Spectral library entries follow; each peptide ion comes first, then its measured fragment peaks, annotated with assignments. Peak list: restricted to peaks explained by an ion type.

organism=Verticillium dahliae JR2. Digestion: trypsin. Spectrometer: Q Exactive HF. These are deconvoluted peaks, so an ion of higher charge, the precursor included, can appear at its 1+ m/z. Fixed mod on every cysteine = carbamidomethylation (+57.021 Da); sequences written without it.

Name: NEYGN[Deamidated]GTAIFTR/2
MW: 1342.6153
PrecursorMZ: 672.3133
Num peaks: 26
102.055 11 immonium E
120.081 5 immonium F
136.076 45 immonium Y
175.119 14 y1
193.097 2 internal YG-CO
216.098 60 a2
221.092 4 internal YG
226.082 27 b2-H2O
227.065 4 b2-NH3
244.093 64 b2
276.167 7 y2
389.143 3 b3-H2O
390.130 6 b3-NH3
406.210 3 y3-NH3
407.156 23 b3
423.235 28 y3
431.725 2 y8-H2O++
536.320 11 y4
607.358 16 y5
708.406 9 y6
765.426 47 y7
862.447 3 y8-H2O
880.452 32 y8
937.475 100 y9
1082.526 5 y10-H2O
1100.538 72 y10
Estimated confidence: very high